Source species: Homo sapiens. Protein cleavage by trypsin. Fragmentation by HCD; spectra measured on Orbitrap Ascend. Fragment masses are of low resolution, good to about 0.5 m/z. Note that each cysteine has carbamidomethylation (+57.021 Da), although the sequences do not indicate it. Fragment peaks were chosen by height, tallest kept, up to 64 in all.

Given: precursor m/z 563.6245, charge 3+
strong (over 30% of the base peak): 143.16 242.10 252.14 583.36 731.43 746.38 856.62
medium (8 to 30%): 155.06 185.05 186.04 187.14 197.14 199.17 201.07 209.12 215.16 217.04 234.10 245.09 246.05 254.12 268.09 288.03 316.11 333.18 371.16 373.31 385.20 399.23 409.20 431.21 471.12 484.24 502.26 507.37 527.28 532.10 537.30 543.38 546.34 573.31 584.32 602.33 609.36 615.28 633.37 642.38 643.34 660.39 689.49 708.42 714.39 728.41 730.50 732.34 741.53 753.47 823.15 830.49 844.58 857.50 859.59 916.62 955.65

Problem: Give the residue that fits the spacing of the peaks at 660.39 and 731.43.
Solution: The gap comes to 71.04. The residue that fits is alanine (A), residue mass 71.04.

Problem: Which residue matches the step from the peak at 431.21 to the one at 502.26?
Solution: The separation is 71.05, consistent with alanine (A) at residue mass 71.04.

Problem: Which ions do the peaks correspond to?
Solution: {"155.06": "y1", "187.14": "a2", "197.14": "b2-H2O", "215.16": "b2", "252.14": "y2", "399.23": "y3", "431.21": "b4", "484.24": "b5-H2O", "502.26": "b5", "546.34": "y4", "642.38": "y5-H2O", "643.34": "y5-NH3", "660.39": "y5", "714.39": "y6-NH3", "731.43": "y6", "732.34": "y6 isotope", "746.38": "b7", "830.49": "y7"}

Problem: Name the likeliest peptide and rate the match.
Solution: ITSEAEDLVANFFPK[Label:13C(6)15N(2)] (near certain)

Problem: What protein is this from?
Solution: Proteasome activator complex subunit 3 (PSME3, P61289), residues 22 to 36.